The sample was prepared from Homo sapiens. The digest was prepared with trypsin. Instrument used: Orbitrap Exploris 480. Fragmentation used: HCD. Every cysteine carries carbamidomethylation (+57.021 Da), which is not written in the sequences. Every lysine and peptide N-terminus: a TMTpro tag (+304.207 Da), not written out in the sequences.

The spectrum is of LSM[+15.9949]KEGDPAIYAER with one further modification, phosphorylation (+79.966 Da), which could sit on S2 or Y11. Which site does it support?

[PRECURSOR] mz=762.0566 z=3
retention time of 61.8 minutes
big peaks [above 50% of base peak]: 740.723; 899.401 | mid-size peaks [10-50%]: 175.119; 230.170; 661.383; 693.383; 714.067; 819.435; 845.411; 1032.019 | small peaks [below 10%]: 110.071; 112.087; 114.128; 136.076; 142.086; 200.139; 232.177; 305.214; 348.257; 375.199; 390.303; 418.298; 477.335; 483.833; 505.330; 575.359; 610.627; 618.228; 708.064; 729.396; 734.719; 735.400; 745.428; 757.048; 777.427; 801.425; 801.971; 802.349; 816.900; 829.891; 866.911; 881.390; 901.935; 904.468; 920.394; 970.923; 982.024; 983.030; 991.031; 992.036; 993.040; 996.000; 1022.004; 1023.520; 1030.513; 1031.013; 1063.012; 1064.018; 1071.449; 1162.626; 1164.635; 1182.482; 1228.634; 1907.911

Agreement with b7^2+ at 693.383, y7 at 899.401 and y9 at 1071.449 is found for Y11 but not for S2. Assigned site Y11: LSM[+15.9949]KEGDPAIY[+79.9663]AER.

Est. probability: 0.99
Fragment matches:
  112.087 imm(R-17)
  136.076 imm(Y)
  175.119 y1
  305.214 tag ion
  375.199 y3
  390.303 a1
  418.298 b1
  477.335 a2
  505.330 b2
  618.228 y4
  693.383 b7^2+
  729.396 precursor-98^3+
  740.723 precursor-64^3+
  777.427 b9^2+
  802.349 y6
  816.900 y11^2+
  881.390 y7-18
  899.401 y7
  1071.449 y9
  1182.482 y10-18